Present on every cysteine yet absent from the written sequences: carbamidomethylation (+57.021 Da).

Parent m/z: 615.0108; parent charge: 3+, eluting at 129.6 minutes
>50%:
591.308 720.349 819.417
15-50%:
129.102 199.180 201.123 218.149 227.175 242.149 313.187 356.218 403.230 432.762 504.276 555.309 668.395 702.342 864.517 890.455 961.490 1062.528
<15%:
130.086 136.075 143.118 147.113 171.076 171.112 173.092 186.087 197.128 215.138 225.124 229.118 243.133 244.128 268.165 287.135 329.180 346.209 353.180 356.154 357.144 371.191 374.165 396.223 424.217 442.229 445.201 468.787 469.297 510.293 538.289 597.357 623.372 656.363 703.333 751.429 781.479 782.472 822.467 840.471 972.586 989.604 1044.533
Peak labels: 147.113 (y1 +K), 218.149 (y2 +A), 346.209 (y3 +Q), 403.230 (y4 +G), 504.276 (y5 +T), 591.308 (y6 +S), 720.349 (y7 +E), 819.417 (y8 +V), 890.455 (y9 +A), 961.490 (y10 +A), 227.175 (b2 +LL), 356.218 (b3 +E), 469.297 (b4 +L), 597.357 (b5 +Q), 668.395 (b6 +A), 781.479 (b7 +I), 129.102 (y1-H2O), 130.086 (y1-NH3), 201.123 (y2-NH3), 329.180 (y3-NH3), 244.128 (y5-NH3^2+), 702.342 (y7-H2O), 1044.533 (y11-H2O), 864.517 (b8-H2O), 199.180 (a2), 143.118 (int AV-CO), 171.112 (int AV), 173.092 (int TA), 186.087 (int GQ), 197.128 (int IT-H2O), 215.138 (int IT), 225.124 (int LE-H2O), 229.118 (int VE), 242.149 (int LQ), 243.133 (int LE), 287.135 (int TGQ), 313.187 (int LQA), 353.180 (int ELQ-H2O), 371.191 (int ELQ), 374.165 (int STGQ), 442.229 (int ELQA)
Candidate sequences:
- LLELQAITAAVESTGQAK	0.99
Modified residues: none; Elemental formula: C80H139N21O28; Mass error: +0.4 ppm; Backbone bonds with an ion: 16 of 17; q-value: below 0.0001; Organism: Mytilus edulis

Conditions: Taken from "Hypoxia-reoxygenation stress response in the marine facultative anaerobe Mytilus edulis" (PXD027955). Origin (species): Mytilus edulis. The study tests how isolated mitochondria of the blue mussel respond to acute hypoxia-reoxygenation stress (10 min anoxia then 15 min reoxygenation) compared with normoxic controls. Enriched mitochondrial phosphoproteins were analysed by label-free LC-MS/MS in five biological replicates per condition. Recorded for this sample: material: digestive gland mitochondria; extract: phosphoprotein enrichment; treatment: normoxic control. The protease used was trypsin. The spectra were recorded on Q Exactive.